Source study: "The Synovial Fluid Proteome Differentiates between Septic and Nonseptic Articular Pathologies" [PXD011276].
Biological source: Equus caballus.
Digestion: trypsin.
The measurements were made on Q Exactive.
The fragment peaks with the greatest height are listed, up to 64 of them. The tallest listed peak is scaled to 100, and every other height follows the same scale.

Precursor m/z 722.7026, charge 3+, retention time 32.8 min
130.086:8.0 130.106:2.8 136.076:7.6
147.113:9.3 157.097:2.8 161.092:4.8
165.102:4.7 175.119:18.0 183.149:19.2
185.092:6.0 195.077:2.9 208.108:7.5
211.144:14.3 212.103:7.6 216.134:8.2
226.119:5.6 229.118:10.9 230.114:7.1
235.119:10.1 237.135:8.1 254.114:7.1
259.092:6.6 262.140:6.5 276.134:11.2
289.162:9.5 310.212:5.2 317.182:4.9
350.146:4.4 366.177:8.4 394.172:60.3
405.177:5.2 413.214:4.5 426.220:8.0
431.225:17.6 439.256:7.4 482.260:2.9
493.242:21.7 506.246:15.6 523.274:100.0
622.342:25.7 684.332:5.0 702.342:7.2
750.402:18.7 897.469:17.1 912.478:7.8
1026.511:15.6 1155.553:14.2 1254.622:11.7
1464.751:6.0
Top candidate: TSKNPSSPIVEEFQVPHNR (prob. 99%)
Modifications: none; Intensity explained: 72%; Taxon: Equus caballus; Neutral mass: 2165.086 Da; Residues the ladder does not order: T1-K3, P5-S7, P8-I9
Interpreted peaks:
130.086:8.0(none) 130.106:2.8(none) 136.076:7.6(none)
147.113:9.3(none) 157.097:2.8(int(PS-CO)) 161.092:4.8(a2)
165.102:4.7(none) 175.119:18.0(y1) 183.149:19.2(int(PI-CO))
185.092:6.0(int(PS)) 195.077:2.9(none) 208.108:7.5(none)
211.144:14.3(int(PI)) 212.103:7.6(int(NP)) 216.134:8.2(int(SK))
226.119:5.6(none) 229.118:10.9(int(VE)) 230.114:7.1(none)
235.119:10.1(int(PH)) 237.135:8.1(none) 254.114:7.1(none)
259.092:6.6(int(EE)) 262.140:6.5(y4²⁺) 276.134:11.2(int(FQ))
289.162:9.5(y2) 310.212:5.2(int(PIV)) 317.182:4.9(b3)
350.146:4.4(none) 366.177:8.4(none) 394.172:60.3(none)
405.177:5.2(int(EFQ)) 413.214:4.5(b4-H2O) 426.220:8.0(y3)
431.225:17.6(b4) 439.256:7.4(int(PIVE)) 482.260:2.9(int(PSSPI))
493.242:21.7(none) 506.246:15.6(y4-NH3) 523.274:100.0(y4)
622.342:25.7(y5) 684.332:5.0(b7-H2O) 702.342:7.2(b7)
750.402:18.7(y6) 897.469:17.1(y7) 912.478:7.8(b9)
1026.511:15.6(y8) 1155.553:14.2(y9) 1254.622:11.7(y10)
1464.751:6.0(y12)